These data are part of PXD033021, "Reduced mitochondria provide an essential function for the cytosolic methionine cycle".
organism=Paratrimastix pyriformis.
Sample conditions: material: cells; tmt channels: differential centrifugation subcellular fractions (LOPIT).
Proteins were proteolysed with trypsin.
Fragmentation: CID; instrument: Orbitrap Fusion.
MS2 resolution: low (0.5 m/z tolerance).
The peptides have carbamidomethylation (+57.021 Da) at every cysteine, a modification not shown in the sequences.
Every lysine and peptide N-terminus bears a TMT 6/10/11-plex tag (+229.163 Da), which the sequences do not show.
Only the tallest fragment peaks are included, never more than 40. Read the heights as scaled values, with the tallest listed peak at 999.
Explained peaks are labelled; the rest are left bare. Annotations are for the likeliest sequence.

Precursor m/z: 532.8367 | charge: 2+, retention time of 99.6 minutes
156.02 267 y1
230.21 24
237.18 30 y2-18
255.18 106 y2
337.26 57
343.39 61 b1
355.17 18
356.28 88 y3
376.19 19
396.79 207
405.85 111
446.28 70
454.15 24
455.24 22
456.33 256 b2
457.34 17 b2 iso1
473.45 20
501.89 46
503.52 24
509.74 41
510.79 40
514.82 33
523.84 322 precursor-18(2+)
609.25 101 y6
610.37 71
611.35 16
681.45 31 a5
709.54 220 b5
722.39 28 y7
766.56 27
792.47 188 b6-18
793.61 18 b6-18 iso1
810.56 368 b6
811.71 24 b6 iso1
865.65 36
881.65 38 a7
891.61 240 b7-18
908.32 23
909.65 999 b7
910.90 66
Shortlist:
1) LLPGVTVH (0.99)
Mods: only the fixed ones; Molecular formula: C47[13C]4H86N11[15N]O12; Calculated mass: 1063.6593 Da; Precursor error: -0.4 ppm; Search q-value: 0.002; Protein: Phosphoglycerate kinase (PGK, A0SNX2); Residues: 84-91; Taxon: Paratrimastix pyriformis; Residues whose order the peaks leave open: P3-V5